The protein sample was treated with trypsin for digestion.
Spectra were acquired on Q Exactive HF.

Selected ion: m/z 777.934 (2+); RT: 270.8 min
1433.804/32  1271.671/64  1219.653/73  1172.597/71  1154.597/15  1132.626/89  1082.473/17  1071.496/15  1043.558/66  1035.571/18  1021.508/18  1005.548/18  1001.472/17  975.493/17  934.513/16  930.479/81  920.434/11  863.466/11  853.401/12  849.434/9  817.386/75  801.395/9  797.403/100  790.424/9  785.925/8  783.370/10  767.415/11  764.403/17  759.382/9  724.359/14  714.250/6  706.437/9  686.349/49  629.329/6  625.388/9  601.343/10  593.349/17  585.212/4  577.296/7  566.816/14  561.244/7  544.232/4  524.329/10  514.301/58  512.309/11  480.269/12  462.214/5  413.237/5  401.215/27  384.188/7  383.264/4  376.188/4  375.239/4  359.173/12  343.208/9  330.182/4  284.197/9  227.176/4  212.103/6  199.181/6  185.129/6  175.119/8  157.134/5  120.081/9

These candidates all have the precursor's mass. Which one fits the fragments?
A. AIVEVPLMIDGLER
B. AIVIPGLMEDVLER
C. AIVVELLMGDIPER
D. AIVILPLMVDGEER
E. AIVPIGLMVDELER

Candidate C, AIVVELLMGDIPER. Matched fragment ions of the b and y series: 7 for A, 4 for B, 15 for C, 4 for D and 4 for E.

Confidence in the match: 0.99
Identified fragments: 175.119 -> y_1 | 401.215 -> y_3 | 514.301 -> y_4 | 629.329 -> y_5 | 686.349 -> y_6 | 817.386 -> y_7 | 930.479 -> y_8 | 1043.558 -> y_9 | 1172.597 -> y_10 | 1271.671 -> y_11 | 185.129 -> b_2 | 284.197 -> b_3 | 383.264 -> b_4 | 512.309 -> b_5 | 625.388 -> b_6 | 384.188 -> y_3-NH3 | 1154.597 -> y_10-H2O | 157.134 -> a_2
Looks chimeric with: LLPNFMAITLSPSNQIIHPAR (3+, m/z 778.43): 227.176 -> b_2 | 343.208 -> y_3 | 480.269 -> y_4 | 593.349 -> y_5 | 706.437 -> y_6 | 1035.571 -> y_9 | 1132.626 -> y_10 | 1219.653 -> y_11